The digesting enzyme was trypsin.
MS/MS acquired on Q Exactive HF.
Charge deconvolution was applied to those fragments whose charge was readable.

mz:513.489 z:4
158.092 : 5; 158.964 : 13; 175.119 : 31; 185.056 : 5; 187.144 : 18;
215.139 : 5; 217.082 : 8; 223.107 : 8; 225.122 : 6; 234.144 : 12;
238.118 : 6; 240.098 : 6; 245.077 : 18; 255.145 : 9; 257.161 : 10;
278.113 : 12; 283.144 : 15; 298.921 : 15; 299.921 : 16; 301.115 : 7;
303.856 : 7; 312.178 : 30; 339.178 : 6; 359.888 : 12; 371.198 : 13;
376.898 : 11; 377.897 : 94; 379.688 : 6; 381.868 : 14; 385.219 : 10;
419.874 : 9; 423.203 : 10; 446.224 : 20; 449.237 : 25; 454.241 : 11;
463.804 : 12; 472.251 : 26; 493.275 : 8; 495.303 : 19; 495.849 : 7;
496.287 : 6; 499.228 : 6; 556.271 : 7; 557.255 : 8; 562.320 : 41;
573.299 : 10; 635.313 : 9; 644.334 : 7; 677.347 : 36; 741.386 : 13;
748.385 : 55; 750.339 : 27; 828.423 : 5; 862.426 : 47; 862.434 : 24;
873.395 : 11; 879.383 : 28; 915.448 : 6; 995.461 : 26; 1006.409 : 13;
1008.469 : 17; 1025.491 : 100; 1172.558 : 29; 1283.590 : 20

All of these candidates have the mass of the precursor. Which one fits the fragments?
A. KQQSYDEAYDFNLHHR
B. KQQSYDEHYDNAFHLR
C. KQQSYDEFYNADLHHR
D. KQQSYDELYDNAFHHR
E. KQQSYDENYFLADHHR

Answer: C
The counts of b and y ions that match are 13 for A, 8 for B, 17 for C, 11 for D and 12 for E.

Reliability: 0.99
Explained peaks: 1025.491 [y8]; 748.385 [y6]; 862.426 [y7]; 562.320 [y4]; 677.347 [y5]; 175.119 [y1]; 312.178 [y2]; 1172.558 [y9]; 879.383 [b7]; 750.339 [b6]; 472.251 [b4]; 449.237 [y3]; 1283.590 [y10-H2O]; 245.077 [internal-DE]; 1008.469 [y8-NH3]; 278.113 [internal-YN]; 454.241 [b4-H2O]; 423.203 [y7-NH3++]; 257.161 [b2]; 385.219 [b3]; 635.313 [b5]; 217.082 [internal-DE-CO]; 301.115 [internal-NAD]; 339.178 [y5++]; 225.122 [y3++]; 158.092 [y1-NH3]